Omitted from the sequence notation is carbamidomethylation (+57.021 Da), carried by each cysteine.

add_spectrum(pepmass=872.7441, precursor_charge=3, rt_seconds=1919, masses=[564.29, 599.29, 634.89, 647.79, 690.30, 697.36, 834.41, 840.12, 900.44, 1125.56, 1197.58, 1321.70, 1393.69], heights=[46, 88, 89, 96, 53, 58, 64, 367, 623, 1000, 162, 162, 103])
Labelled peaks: 690.30 y6 | 900.44 y8 | 1125.56 y10 | 1321.70 y12 | 1197.58 b10-H3PO4 | 599.29 b10-H3PO4(2+) | 1393.69 b12-H3PO4 | 697.36 b12-H3PO4(2+)
Leading candidate: RVS[Phospho]EVEEEKEPVPQPLPSDDTR, about even
Precursor neutral mass: 2615.210 Da

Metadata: Sample organism: Homo sapiens. Conditions of this sample: strain: HL-60; material: acute myeloid leukaemia cell line cells; health: acute myeloid leukaemia; treatment: cytarabine; dose: 2 µM; time: 6 h; extract: phosphopeptide enrichment (TiO2). The digestion used trypsin. Data were collected on Q Exactive.